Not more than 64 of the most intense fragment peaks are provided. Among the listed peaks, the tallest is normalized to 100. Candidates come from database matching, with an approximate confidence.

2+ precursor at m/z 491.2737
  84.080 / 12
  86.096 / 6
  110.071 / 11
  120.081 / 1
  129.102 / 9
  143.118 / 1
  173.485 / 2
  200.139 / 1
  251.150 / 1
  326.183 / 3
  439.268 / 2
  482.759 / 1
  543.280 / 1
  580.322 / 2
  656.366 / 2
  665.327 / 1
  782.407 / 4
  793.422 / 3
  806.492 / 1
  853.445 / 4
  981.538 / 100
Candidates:
- KAVEDIHGL, probability 99%
Modifications: none
Formula: C43H72N12O14
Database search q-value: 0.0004
Source protein: Eukaryotic translation initiation factor 3 subunit A (EIF3A, Q14152)
Position in protein: 251-259
Species: Homo sapiens
Precursor neutral mass: 980.533 Da
Annotation: imm(K-NH3) 84.080, imm(L/I) 86.096, imm(H) 110.071, b2 200.139, y3 326.183, y4 439.268, prec-NH3++ 482.759, b5 543.280, b6 656.366, y6-H2O 665.327, y7 782.407, b7 793.422, y8 853.445, prec 981.538

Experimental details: The sample was obtained from Homo sapiens. Sample details: run type: fraction series; strain: SK-N-MC expressing HLA-A*02:01; material: cells; health: Ewing sarcoma; treatment: untreated; extract: HLA class I peptides (bb7.2 immunoprecipitation); fraction: 6. The samples were not digested with a protease. Tandem mass spectra were obtained on Orbitrap Fusion.